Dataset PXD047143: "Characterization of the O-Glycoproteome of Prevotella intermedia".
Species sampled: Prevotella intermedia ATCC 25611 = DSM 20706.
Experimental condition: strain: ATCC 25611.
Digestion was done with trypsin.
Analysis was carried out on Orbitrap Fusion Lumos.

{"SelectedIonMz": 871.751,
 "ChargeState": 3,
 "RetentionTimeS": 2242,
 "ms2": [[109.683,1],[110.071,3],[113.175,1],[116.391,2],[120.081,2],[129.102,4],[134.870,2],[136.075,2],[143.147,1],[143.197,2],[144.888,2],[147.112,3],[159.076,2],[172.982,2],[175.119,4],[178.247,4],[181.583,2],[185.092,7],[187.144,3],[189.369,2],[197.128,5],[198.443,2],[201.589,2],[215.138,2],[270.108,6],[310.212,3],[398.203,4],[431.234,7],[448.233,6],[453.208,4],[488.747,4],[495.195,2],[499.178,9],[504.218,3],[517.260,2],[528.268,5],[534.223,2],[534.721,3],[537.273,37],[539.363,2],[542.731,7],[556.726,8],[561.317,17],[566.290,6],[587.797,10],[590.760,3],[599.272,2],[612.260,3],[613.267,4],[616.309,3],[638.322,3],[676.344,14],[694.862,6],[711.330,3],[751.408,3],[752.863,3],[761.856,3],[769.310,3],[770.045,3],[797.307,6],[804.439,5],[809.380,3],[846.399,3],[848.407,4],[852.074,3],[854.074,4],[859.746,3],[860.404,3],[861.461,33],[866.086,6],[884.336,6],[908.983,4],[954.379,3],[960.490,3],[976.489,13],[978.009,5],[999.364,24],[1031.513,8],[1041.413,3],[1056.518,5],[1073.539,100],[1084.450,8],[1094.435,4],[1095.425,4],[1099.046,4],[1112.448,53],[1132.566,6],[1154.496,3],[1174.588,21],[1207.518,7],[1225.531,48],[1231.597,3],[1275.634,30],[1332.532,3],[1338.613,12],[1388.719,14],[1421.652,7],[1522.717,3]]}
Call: ASEENEHSDIIITTPDGKDILC(+57.02)R, very high
Modified residues: carbamidomethylation on C22 | Explained intensity: 77% | Bond coverage: 17 of 22 | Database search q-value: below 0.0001 | Observed mass: 2612.231 Da
Identified fragments: 175.119 = y1, 448.233 = y3, 561.317 = y4, 676.344 = y5, 804.439 = y6, 861.461 = y7, 431.234 = y7^2, 976.489 = y8, 488.747 = y8^2, 1073.539 = y9, 537.273 = y9^2, 1174.588 = y10, 587.797 = y10^2, 1275.634 = y11, 638.322 = y11^2, 1388.719 = y12, 694.862 = y12^2, 751.408 = y13^2, 908.983 = y16^2, 1099.046 = y19^2, 159.076 = b2, 797.307 = b7, 884.336 = b8, 999.364 = b9, 1112.448 = b10, 556.726 = b10^2, 1225.531 = b11, 613.267 = b11^2, 1338.613 = b12, 1056.518 = y9-NH3, 528.268 = y9-H2O^2, 270.108 = b3-H2O, 1094.435 = b10-H2O, 1095.425 = b10-NH3, 1207.518 = b11-H2O, 1421.652 = b13-H2O, 711.330 = b13-H2O^2, 761.856 = b14-H2O^2, 769.310 = a7, 1084.450 = a10, 187.144 = internal IT-CO, 197.128 = internal IT-H2O, 215.138 = internal IT, 398.203 = internal PDGK, 453.208 = internal HSDI, 110.071 = imm(H)